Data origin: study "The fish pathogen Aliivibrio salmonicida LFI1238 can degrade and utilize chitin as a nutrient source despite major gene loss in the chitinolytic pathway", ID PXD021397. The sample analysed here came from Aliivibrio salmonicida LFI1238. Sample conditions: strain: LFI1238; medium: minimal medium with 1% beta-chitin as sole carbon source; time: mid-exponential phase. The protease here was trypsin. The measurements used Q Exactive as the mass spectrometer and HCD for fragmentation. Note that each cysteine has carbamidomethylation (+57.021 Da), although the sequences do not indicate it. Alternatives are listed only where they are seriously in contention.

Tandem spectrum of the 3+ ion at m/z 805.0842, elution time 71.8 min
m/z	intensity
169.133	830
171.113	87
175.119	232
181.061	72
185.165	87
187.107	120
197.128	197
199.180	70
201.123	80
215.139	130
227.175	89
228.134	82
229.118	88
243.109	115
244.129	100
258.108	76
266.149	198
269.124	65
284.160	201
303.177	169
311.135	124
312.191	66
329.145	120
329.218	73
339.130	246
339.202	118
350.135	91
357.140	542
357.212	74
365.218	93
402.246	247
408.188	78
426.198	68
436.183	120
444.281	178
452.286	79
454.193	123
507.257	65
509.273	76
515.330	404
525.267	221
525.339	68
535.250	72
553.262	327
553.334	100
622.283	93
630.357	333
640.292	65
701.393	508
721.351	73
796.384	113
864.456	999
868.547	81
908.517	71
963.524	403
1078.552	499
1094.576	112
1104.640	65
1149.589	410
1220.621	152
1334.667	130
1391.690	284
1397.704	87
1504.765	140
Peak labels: internal PV-CO 169.133, internal GL 171.113, y1 175.119, b2-H2O 181.061, internal VS 187.107, internal PV 197.128, internal LL-CO 199.180, internal DI-CO 201.123, internal LL 227.175, internal VQ 228.134, internal DI 229.118, internal GNA 243.109, internal SVG 244.129, internal AAD 258.108, internal PVS-H2O 266.149, internal PVS 284.160, y2 303.177, a4 329.145, b4-H2O 339.130, internal YAD 350.135, b4 357.140, internal SVGL 357.212, y3 402.246, a5 426.198, b5-H2O 436.183, b5 454.193, y4 515.330, a6 525.267, b6-H2O 535.250, b6 553.262, internal PVSVGL 553.334, b7-H2O 622.283, y5 630.357, b7 640.292, y6 701.393, b8-H2O 721.351, b9 796.384, y7 864.456, y8 963.524, y9 1078.552, y10 1149.589, y11 1220.621, y12 1334.667, y13 1391.690, y14 1504.765
ID: (-17.03)-QSGTPVSVGLLGNAADVYADIVQR [0.99]
Modifications: cyclisation to pyroglutamate on the N-terminus | Chemical formula: C105H169N29O36 | Monoisotopic mass: 2412.2285 Da | Precursor mass error: +0.9 ppm | Backbone bonds with an ion: 19 of 23 | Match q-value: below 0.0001 | Protein: Urocanate hydratase (hutU, B6ERX7) | Location: 236-259 | Taxon: Aliivibrio salmonicida | Residues the ladder does not order: Q1-T4, V8-G9